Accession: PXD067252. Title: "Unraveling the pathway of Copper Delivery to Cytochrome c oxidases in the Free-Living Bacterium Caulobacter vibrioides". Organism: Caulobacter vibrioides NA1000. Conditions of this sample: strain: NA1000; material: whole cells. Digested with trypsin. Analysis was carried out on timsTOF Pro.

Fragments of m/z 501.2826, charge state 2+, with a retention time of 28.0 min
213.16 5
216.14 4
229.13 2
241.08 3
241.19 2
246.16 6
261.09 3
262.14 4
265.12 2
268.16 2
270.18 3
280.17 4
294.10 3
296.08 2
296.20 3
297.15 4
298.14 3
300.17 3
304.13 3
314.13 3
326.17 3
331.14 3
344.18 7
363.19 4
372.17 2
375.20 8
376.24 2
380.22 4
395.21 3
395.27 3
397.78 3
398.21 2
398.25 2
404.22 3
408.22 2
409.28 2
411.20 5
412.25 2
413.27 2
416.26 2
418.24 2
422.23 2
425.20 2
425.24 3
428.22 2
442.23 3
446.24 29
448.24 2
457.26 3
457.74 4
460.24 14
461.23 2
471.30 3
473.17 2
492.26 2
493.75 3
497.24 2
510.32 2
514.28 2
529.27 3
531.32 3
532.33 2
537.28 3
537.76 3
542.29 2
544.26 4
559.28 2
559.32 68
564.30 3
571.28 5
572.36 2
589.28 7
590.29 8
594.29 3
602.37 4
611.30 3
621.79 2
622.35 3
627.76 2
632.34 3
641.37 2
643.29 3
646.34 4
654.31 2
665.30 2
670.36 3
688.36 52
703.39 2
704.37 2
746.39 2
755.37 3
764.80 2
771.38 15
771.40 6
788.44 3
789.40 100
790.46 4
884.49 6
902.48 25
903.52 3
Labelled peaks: y(2) +AR at 246.16, y(3) +E at 375.20, y(4) +A at 446.24, y(5) +L at 559.32, y(5) 2+ at 280.17, y(6) +E at 688.36, y(7) +T at 789.40, y(7) 2+ at 395.21, y(8) +L at 902.48, b(2) +VL at 213.16, y(2)-NH3 at 229.13, y(4)-H2O at 428.22, y(5)-NH3 at 542.29, y(6)-H2O at 670.36, y(7)-H2O at 771.40, y(8)-H2O at 884.49, b(3)-H2O at 296.20, b(4)-H2O at 425.24, internal LTEL at 457.26
Top candidate: VLTELAEAR - very likely, 90%
Mods: none
Molecular formula: C43H76N12O15
Calculated monoisotopic mass: 1000.5553 Da
Intensity explained: 56%
Bond coverage: 7 of 8
Observed mass: 1000.551 Da
Residues whose order the peaks leave open: A8-R9